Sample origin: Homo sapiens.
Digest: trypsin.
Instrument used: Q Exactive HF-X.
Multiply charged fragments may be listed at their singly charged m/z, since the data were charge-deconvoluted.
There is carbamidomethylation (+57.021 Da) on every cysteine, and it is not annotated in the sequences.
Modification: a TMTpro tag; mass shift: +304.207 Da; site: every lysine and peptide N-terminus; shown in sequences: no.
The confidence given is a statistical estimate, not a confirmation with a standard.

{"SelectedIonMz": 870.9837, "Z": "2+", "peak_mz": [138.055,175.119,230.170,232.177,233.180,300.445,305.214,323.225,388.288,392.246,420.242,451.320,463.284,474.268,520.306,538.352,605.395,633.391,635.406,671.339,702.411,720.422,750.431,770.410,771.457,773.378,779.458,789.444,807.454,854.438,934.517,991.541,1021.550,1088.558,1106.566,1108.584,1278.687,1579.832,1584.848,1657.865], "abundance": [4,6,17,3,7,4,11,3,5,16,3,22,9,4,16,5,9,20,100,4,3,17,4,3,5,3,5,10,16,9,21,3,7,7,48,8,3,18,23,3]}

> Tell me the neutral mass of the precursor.
1739.953 Da, which is the difference m/z − 1.00728 multiplied by 2.

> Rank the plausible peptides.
{"SAGLSSPSDPSK": "secure"}

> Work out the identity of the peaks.
635.406 (y(3)), 1106.566 (b(9)), 451.320 (y(1)), 934.517 (y(6)), 633.391 (b(4)), 720.422 (b(5)), 392.246 (b(1)), 807.454 (b(6)), 520.306 (b(3)), 305.214 (cleaved tag), 789.444 (b(6)-H2O), 463.284 (b(2)), 605.395 (a(4)), 1108.584 (y(8)), 1021.550 (y(7)), 1088.558 (b(9)-H2O), 538.352 (y(2)), 779.458 (a(6)), 750.431 (y(4)), 991.541 (b(8)), 1278.687 (y(10)), 702.411 (b(5)-H2O)

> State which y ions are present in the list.
y1, y2, y3, y4, y6, y7, y8 and y10.

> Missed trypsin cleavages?
Zero.